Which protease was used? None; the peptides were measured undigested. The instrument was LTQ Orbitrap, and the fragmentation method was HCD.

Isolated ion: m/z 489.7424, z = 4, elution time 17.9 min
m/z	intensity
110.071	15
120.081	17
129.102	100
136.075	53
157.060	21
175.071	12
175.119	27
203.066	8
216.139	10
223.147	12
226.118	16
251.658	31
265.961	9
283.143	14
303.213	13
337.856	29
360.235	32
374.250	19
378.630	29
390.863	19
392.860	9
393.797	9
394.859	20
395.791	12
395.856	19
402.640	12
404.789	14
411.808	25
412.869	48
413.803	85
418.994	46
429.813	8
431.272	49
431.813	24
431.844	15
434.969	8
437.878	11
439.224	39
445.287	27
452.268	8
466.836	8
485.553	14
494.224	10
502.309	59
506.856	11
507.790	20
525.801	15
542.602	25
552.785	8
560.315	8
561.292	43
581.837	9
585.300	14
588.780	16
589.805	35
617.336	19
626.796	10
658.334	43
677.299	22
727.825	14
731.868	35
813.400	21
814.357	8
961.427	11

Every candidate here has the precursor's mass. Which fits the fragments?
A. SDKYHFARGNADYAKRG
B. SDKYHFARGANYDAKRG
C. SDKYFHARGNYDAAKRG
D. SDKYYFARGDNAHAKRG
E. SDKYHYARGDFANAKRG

Option C: SDKYFHARGNYDAAKRG. Tally of matched b and y ions: 12 for A, 10 for B, 19 for C, 9 for D and 9 for E.

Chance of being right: 0.99
Fragment ions: 502.309 = y5, 136.075 = imm. Y, 431.272 = y4, 658.334 = y12++, 439.224 = y12+++, 731.868 = y13++, 589.805 = y11++, 360.235 = y3, 251.658 = y5++, 542.602 = y14+++, 813.400 = y14++, 617.336 = y6, 120.081 = imm. F, 588.780 = b10++, 110.071 = imm. H, 727.825 = b12++, 585.300 = y15+++, 485.553 = b12+++, 175.071 = a2, 216.139 = y4++, 494.224 = b4, 392.860 = b10+++, 203.066 = b2